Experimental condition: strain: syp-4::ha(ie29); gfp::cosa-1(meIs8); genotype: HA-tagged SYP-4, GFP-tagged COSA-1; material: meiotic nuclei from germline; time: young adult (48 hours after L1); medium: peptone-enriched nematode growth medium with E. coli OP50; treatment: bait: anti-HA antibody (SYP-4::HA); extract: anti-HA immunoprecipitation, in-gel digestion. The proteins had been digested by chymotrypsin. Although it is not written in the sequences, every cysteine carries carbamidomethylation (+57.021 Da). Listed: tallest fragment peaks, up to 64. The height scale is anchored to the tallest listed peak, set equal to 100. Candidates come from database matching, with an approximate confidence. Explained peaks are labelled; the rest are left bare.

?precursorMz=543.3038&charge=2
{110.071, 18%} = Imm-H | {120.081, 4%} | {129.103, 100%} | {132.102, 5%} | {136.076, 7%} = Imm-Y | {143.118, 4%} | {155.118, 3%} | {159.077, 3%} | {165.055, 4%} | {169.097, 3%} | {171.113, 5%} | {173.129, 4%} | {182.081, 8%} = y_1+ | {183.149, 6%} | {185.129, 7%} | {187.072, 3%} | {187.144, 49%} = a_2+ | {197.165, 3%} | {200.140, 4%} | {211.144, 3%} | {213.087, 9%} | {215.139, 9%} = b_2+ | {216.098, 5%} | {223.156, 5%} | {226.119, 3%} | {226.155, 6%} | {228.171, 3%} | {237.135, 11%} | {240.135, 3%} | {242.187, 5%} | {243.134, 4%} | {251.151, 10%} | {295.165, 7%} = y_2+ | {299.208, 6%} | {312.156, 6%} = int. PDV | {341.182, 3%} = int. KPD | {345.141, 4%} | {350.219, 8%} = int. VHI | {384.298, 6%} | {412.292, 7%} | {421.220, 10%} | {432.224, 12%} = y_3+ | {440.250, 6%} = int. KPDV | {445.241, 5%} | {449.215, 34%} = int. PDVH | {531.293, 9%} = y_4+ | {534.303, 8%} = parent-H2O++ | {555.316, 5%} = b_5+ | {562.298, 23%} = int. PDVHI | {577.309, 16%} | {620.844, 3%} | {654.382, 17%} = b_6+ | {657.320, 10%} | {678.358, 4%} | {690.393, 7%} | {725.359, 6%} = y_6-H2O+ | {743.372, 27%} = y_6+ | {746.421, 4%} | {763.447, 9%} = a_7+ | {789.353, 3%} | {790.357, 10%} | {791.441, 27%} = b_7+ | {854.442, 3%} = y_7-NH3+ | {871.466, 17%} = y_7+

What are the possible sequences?
TLKPDVHIY (confident, 99%)

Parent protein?
L-serine deaminase (srdh-1, Q21080), residues 288 to 296.

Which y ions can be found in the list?
y1, y2, y3, y4, y6 and y7.